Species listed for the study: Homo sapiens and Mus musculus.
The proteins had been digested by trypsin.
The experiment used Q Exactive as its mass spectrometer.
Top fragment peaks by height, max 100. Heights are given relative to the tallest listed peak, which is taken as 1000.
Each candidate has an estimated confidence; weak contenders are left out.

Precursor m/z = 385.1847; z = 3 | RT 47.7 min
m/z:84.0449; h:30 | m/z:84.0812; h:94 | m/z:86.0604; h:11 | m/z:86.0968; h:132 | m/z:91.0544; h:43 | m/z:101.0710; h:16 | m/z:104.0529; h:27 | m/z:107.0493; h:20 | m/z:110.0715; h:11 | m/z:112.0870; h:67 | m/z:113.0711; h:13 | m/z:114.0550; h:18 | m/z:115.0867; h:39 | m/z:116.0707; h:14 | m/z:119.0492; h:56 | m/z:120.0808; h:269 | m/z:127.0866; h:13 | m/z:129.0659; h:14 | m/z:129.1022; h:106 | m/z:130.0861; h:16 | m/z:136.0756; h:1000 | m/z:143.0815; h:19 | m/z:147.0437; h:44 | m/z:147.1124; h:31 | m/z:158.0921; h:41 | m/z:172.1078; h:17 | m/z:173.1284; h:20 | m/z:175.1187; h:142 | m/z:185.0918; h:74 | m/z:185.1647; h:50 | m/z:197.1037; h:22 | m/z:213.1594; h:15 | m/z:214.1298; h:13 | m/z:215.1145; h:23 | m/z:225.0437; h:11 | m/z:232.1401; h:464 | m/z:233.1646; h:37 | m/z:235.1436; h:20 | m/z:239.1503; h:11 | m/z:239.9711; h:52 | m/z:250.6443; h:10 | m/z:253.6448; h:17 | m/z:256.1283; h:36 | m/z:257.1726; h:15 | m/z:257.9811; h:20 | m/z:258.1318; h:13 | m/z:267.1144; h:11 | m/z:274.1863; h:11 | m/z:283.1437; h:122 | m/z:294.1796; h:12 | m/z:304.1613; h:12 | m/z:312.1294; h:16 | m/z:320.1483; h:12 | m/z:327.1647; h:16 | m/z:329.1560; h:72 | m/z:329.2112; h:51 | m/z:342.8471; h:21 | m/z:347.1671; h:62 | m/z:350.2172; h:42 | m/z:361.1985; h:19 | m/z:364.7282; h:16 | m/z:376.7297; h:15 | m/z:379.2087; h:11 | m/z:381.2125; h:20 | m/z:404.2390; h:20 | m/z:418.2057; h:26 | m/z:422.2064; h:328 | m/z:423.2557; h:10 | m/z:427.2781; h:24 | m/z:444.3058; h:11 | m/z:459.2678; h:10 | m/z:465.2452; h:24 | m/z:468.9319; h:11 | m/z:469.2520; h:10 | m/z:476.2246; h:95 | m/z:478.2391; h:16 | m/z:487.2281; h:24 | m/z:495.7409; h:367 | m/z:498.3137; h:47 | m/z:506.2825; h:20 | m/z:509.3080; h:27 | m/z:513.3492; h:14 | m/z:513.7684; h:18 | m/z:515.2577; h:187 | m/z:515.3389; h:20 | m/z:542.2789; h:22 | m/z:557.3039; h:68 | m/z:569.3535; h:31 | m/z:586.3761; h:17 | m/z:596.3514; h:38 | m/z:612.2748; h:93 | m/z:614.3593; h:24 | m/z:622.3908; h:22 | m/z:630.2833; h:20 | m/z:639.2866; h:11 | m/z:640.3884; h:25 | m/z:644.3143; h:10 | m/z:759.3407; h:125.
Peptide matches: {"YFGRDPADGR": 0.99}
Molecular formula: C50H72N16O16 | Monoisotopic mass: 1152.5312 Da | Mass error: +0.9 ppm | Bond coverage: 8 of 9 | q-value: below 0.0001 | Order taken from the database: G3-R4
Annotation: immonium R-NH3 = 112.0870, immonium F = 120.0808, immonium Y = 136.0756, y1-NH3 = 158.0921, y1 = 175.1187, y2-H2O = 214.1298, y2-NH3 = 215.1145, y2 = 232.1401, y5++ = 258.1318, a2 = 283.1437, b5++ = 320.1483, y3-H2O = 329.1560, y3 = 347.1671, int. FGR = 361.1985, y4 = 418.2057, y8++ = 422.2064, int. FGRD = 476.2246, y9-NH3++ = 487.2281, y9++ = 495.7409, y5 = 515.2577, y6-H2O = 612.2748, y6 = 630.2833, b5 = 639.2866